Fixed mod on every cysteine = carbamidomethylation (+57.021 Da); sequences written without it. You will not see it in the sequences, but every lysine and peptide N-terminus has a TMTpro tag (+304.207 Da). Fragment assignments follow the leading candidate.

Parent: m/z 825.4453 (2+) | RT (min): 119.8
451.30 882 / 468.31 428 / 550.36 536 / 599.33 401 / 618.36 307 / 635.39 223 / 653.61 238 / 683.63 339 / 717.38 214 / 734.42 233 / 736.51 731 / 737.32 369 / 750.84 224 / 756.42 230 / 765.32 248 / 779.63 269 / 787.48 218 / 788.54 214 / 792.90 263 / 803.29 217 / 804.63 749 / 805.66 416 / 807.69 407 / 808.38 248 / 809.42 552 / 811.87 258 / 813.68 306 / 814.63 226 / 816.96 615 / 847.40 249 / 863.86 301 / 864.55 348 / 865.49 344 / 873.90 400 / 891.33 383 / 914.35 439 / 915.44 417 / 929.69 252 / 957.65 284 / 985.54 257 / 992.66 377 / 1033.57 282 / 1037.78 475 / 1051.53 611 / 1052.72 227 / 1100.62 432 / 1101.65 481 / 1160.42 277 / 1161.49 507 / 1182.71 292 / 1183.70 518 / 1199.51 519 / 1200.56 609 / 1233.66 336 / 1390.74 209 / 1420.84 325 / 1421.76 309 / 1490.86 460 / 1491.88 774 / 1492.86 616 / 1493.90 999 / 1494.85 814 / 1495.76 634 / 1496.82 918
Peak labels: {"451.30": "y(1)", "550.36": "y(2)", "736.51": "y(4)", "865.49": "y(5)", "1051.53": "y(6)", "1182.71": "y(7)", "468.31": "b(1)", "599.33": "b(2)", "914.35": "b(4)", "1100.62": "b(6)", "1199.51": "b(7)", "847.40": "y(5)-H2O", "1033.57": "y(6)-H2O", "737.32": "y(4) M+1", "1052.72": "y(6) M+1"}
Rank 1: YMWEGEVK (near certain)
PTMs: only the fixed ones; Theoretical neutral mass: 1648.8780 Da; Matched intensity: 26%; Backbone bonds with an ion: 6 of 7; Protein match: Zinc finger protein 318 (ZNF318, Q5VUA4); Residues: 1817-1824

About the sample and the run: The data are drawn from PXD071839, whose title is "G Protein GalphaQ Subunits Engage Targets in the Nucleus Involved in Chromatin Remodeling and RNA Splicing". Sample origin: Homo sapiens. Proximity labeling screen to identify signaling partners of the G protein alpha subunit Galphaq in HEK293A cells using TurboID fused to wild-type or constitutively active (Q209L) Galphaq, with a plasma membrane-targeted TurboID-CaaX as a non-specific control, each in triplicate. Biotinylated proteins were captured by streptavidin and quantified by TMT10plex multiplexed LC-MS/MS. Experimental condition: strain: HEK293A; material: cells; extract: streptavidin pulldown of biotinylated proteins; multiplexed conditions: Galphaq(Q209L)-TurboID, Galphaq(wild type)-TurboID, TurboID-CaaX control. Enzyme used for proteolysis: trypsin. Fragmentation by CID; spectra measured on Orbitrap Fusion. Fragments were measured at unit resolution, so match them within 0.5 m/z.